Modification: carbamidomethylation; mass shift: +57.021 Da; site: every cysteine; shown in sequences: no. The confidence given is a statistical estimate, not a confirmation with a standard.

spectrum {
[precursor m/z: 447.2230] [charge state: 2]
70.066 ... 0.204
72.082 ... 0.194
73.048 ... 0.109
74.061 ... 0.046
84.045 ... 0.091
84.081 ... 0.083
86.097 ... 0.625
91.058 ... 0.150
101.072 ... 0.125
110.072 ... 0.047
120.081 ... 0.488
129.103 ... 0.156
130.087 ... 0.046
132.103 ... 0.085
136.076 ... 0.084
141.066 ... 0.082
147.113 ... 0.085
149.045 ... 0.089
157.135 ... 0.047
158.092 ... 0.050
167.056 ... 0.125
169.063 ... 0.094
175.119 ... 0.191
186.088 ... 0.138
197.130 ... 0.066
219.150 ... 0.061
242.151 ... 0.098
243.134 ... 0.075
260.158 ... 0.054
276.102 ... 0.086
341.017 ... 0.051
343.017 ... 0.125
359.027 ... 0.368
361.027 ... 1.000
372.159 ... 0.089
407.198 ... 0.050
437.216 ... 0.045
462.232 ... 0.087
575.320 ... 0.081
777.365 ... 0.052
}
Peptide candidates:
1. ANSTIM[Oxidation]QL (prob. 65%)
Labelled peaks:
74.061 imm(T)
84.045 imm(Q-NH3)
86.097 imm(L/I)
101.072 imm(Q)
132.103 y1
158.092 a2
169.063 b2-NH3
186.088 b2
242.151 y2-H2O
243.134 y2-NH3
260.158 y2
407.198 y3

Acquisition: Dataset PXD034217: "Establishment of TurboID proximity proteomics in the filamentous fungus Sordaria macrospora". Sampled organism(s): Sordaria macrospora. Recorded for this sample: material: mycelium; medium: Sordaria Westergaard's medium with 50 nM biotin and 40 mg/L arginine; time: 4 days growth; treatment: biotin boost 10 µM, 30 min; extract: biotin affinity purification (Strep-Tactin). Digestion: trypsin. MS instrument: Q Exactive HF. Fragments with a clear isotope pattern were recalculated as singly charged ions.